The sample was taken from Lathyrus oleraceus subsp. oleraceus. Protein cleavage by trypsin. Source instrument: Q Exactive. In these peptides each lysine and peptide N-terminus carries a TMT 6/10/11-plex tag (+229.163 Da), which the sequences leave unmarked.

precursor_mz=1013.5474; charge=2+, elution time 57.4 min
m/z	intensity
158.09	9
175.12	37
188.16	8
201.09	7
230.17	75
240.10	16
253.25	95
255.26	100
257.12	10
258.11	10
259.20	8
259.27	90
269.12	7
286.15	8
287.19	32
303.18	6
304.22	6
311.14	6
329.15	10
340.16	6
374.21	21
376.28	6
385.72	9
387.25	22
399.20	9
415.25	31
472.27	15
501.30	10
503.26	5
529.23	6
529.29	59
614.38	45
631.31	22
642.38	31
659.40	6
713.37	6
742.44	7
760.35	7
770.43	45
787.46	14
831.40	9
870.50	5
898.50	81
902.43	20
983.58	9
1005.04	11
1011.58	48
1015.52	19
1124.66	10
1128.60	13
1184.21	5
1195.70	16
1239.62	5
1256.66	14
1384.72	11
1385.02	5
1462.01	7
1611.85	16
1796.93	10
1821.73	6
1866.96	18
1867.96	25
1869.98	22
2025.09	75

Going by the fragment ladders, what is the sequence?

Given a precursor m/z of 1013.5474 and a charge of 2+, the neutral mass equals 2025.080 Da.

Starting from water plus a proton (19.018), the y series reads from the C-terminus:
y1 175.12: +156.10 = R
y2 303.18: +128.06 = Q
y3 374.21: +71.03 = A
y4 503.26: +129.05 = E
y5 631.31: +128.05 = Q
y6 760.35: +129.04 = E
y7 831.40: +71.05 = A
y8 902.43: +71.03 = A
y9 1015.52: +113.09 = L/I
y10 1128.60: +113.08 = L/I
y11 1256.66: +128.06 = Q
y12 1384.72: +128.06 = Q
y 1611.85: +227.13 = a mass that would fit A + R, or L/I + N, or Q + V
The whole peptide (MH+) lies 414.24 above the last y ion, matching a mass that would fit A + N, or G + Q, after taking off the terminal +229.16

b ions read from the N-terminal end; the starting point is a proton (1.007):
b1 287.19: +286.18 = G with the terminal +229.16
b2 415.25: +128.06 = Q
b3 472.27: +57.02 = G
b4 529.29: +57.02 = G
b5 642.38: +113.09 = L/I
b6 770.43: +128.05 = Q
b7 898.50: +128.07 = Q
b8 1011.58: +113.08 = L/I
b9 1124.66: +113.08 = L/I
b10 1195.70: +71.04 = A

The peptide comes out as GQGGIQQLLAAEQEAQR, calculated mass 2025.081 Da. The ladders do not distinguish L from I.

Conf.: 99%
Ion assignments: 898.50: b7+, 230.17: intact tag, 529.29: b4+, 1011.58: b8+, 614.38: a5+, 770.43: b6+, 175.12: y1+, 287.19: b1+, 642.38: b5+, 415.25: b2+, 631.31: y5+, 387.25: a2+, 374.21: y3+, 902.43: y8+, 1015.52: y9+, 240.10: EQ-H2O internal, 1611.85: y15+, 1195.70: b10+, 472.27: b3+, 1256.66: y11+, 1128.60: y10+, 1005.04: precursor-NH3++, 1384.72: y12+, 329.15: AEQ internal, 1124.66: b9+, 257.12: QQ internal, 501.30: a4+, 258.11: EQ internal, 831.40: y7+, 983.58: a8+, 158.09: y1-NH3+, 259.20: a1+, 286.15: y2-NH3+, 201.09: AE internal, 760.35: y6+, 742.44: a6+, 303.18: y2+, 311.14: AEQ-H2O internal, 1239.62: y11-NH3+, 503.26: y4+, 870.50: a7+